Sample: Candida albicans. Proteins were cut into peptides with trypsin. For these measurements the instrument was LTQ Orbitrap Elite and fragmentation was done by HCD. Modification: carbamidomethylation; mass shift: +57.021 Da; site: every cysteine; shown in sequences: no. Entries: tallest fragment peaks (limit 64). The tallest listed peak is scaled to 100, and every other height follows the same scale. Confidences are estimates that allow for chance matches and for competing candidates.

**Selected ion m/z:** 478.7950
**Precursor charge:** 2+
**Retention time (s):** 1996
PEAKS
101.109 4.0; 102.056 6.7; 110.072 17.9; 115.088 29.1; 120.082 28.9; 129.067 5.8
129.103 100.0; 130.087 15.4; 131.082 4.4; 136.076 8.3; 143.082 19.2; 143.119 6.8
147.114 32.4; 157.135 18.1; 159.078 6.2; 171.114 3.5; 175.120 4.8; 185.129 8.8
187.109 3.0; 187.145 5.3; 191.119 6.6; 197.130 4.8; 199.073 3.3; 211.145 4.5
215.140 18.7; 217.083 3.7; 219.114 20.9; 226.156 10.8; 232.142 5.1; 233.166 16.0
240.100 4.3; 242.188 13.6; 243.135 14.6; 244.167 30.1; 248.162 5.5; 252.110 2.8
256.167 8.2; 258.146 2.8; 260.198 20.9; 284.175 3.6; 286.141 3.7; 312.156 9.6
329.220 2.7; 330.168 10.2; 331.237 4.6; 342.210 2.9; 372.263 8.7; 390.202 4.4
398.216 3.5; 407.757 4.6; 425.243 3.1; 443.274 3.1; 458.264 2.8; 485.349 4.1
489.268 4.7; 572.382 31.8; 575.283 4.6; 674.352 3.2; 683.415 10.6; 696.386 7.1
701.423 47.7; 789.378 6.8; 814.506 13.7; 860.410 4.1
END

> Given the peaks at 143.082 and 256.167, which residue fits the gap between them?
Peak-to-peak difference 113.085; matches leucine or isoleucine (L/I), residue mass 113.084.

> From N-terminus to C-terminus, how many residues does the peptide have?
Residue count: 9.

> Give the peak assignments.
immonium K at 101.109, immonium E at 102.056, a2 at 115.088, y1-H2O at 129.103, y1-NH3 at 130.087, b2 at 143.082, y1 at 147.114, y2-H2O at 226.156, y2 at 244.167, b3 at 256.167, int(IES-H2O) at 312.156, int(SLK) at 329.220, int(IES) at 330.168, y6-H2O++ at 342.210, y3 at 372.263, y7++ at 407.757, y8++ at 443.274, int(ESLK) at 458.264, y4 at 485.349, y5 at 572.382, y6-H2O at 683.415, y6 at 701.423, y7 at 814.506

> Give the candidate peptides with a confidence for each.
AAIESLKPK
Match probability: 99%

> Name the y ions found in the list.
y1, y2, y3, y4, y5, y6, y7 and y8.

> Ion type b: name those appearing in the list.
b2 and b3.

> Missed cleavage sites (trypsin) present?
No site was missed.